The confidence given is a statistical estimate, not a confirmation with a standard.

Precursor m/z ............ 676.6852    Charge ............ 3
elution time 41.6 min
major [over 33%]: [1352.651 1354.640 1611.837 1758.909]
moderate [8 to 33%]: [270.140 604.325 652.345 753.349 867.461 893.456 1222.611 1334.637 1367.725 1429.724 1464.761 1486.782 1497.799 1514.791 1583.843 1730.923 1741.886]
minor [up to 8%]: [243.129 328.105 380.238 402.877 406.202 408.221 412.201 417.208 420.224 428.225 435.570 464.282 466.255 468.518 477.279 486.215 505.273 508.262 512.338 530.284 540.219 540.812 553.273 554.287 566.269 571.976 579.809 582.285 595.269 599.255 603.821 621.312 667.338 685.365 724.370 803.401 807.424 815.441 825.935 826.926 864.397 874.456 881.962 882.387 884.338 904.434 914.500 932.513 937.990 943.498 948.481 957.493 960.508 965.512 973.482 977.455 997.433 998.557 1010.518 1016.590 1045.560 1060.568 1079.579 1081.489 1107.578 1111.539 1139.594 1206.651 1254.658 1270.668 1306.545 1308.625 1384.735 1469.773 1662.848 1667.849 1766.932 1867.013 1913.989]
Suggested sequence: FPPPNVPGPRFPPPNFPGP
ID confidence: tentative
Marked peaks: y(3) (270.140), int(PPNV) (408.221), y(4) (417.208), int(PPPNV) (505.273), b(10) 2+ (530.284), b(5) (553.273), b(11) 2+ (603.821), b(6) (652.345), b(18)-NH3 2+ (948.481), b(11) (1206.651), b(14) (1497.799), a(15) (1583.843), b(15) (1611.837), b(16)-NH3 (1741.886), b(16) (1758.909), y(17)-NH3 (1766.932)

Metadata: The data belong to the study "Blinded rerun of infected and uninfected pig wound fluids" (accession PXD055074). Source organism: Sus scrofa domesticus. Experimental condition: material: wound fluid from dressing; time: 24 hours post infection (day 1); extract: endogenous peptides (30 kDa filtrate). Digestion enzyme: trypsin. The instrument in this experiment was timsTOF HT.